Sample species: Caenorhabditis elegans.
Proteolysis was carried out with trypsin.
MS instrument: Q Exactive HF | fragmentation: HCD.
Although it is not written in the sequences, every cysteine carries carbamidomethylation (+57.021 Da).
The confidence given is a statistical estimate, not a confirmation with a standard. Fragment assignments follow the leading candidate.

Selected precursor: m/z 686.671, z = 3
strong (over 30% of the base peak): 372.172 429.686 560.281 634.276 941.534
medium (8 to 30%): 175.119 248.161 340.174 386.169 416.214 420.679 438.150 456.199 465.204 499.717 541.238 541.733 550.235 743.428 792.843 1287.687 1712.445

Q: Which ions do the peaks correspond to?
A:
248.161 y2
743.428 y7
941.534 y9
1287.687 y13
438.150 b3
634.276 b5
386.169 b6^2
429.686 b7^2
465.204 b8^2
792.843 b15^2
340.174 b3-98
420.679 b7-18^2
416.214 b8-98^2
456.199 b8-18^2
499.717 b9-18^2
550.235 b10-18^2

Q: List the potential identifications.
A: NRS[Phospho]PVHSASTPTGPDLLTK (99%)

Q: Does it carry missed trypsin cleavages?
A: Uncut after R2; total 1.

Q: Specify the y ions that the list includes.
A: y2, y7, y9 and y13.

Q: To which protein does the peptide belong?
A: Rab GTPase-activating protein tbc-11 (tbc-11, H2KZZ6), residues 842 to 860.

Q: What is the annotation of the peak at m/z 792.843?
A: Ion b15^2 is the peak at m/z 792.843: the first 15 residues (NRSPVHSASTPTGPD), charge 2+.